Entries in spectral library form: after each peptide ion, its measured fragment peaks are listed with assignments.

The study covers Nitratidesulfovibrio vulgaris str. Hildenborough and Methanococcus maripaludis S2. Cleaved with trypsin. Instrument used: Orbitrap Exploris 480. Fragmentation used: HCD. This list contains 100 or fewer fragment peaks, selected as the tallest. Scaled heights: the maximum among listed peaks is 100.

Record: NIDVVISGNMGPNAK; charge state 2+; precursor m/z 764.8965
110.072	19	?
120.081	6	?
129.103	28	y1-H2O
130.087	5	y1-NH3
136.076	10	?
147.113	13	y1
155.118	6	?
157.098	4	?
157.134	4	?
173.129	5	?
175.120	10	?
183.113	7	?
185.093	6	?
185.166	5	?
187.110	4	int. DV-CO
200.140	83	a2
211.109	4	b2-NH3
215.103	7	int. DV
218.152	4	y2
228.135	65	b2
246.183	4	?
248.161	5	?
284.127	4	?
285.135	11	?
314.174	11	int. DVV
326.136	8	b3-NH3
328.189	4	int. IDV
343.163	86	b3
374.242	9	?
397.212	4	?
406.174	6	?
412.223	6	y4-NH3
414.237	12	a4
425.205	5	b4-NH3
427.258	5	int. IDVV
428.213	6	?
429.248	23	y4
442.231	55	b4
469.246	4	y5-NH3
486.270	30	y5
496.278	5	?
502.229	7	?
513.307	6	a5
519.258	9	?
524.275	5	b5-NH3
537.307	12	?
541.300	22	b5
576.820	13	?
590.337	4	?
601.300	7	?
616.304	5	?
616.803	7	?
617.308	16	y6
618.326	9	?
626.336	5	?
651.345	5	?
654.386	5	b6
721.372	7	?
731.355	9	y7
742.362	5	?
746.408	4	?
747.400	6	?
755.391	4	?
755.892	13	precursor-H2O++
756.383	9	precursor-NH3++
757.404	4	?
759.393	4	?
771.349	4	y8-NH3
788.376	44	y8
851.403	10	?
851.915	5	?
855.447	5	?
858.371	8	?
873.421	4	?
875.409	88	y9
970.485	4	y10-H2O
971.466	6	y10-NH3
972.489	4	?
988.493	100	y10
1004.048	4	?
1004.524	4	?
1046.561	5	?
1055.575	5	?
1070.536	6	y11-NH3
1087.561	78	y11
1112.590	4	?
1122.571	4	?
1123.567	6	?
1130.537	8	?
1131.566	4	?
1152.633	12	?
1186.632	20	y12
1231.599	13	?
1232.582	5	?
1251.669	4	?
1281.612	5	?
1284.656	4	?
1285.677	4	?
1301.658	49	y13
1382.689	4	b14
Conf.: 99%